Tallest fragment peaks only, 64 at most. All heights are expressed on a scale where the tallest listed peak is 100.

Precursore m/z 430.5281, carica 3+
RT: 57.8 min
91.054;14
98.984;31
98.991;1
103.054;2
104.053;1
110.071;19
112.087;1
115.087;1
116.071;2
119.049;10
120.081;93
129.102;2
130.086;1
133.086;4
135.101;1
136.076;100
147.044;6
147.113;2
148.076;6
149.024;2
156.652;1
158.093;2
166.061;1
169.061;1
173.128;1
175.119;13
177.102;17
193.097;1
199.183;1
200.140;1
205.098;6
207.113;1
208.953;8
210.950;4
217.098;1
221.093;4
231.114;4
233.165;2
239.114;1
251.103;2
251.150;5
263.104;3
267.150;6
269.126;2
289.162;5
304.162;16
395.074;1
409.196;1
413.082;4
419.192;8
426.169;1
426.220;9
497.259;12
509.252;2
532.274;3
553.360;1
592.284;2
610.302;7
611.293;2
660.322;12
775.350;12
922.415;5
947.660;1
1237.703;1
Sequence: YGFFDYAHNR
Reliability: secure
Also possible: none
Elemental formula: C61H76N16O16
Bonds covered: 8 of 9
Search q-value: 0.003
Neutral mass: 1288.562 Da
Cleavage: one end was not made by the enzyme
Peaks accounted for:
110.071  Imm-H
112.087  Imm-R-NH3
120.081  Imm-F
136.076  Imm-Y
158.093  y1-NH3
175.119  y1
177.102  int GF-CO
193.097  a2
205.098  int GF
221.093  b2
263.104  int FD
289.162  y2
409.196  y3-NH3
426.169  int FDY
426.220  y3
497.259  y4
660.322  y5
775.350  y6
922.415  y7

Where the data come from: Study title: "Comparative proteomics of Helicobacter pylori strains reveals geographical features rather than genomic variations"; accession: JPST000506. The protein sample was treated with trypsin for digestion.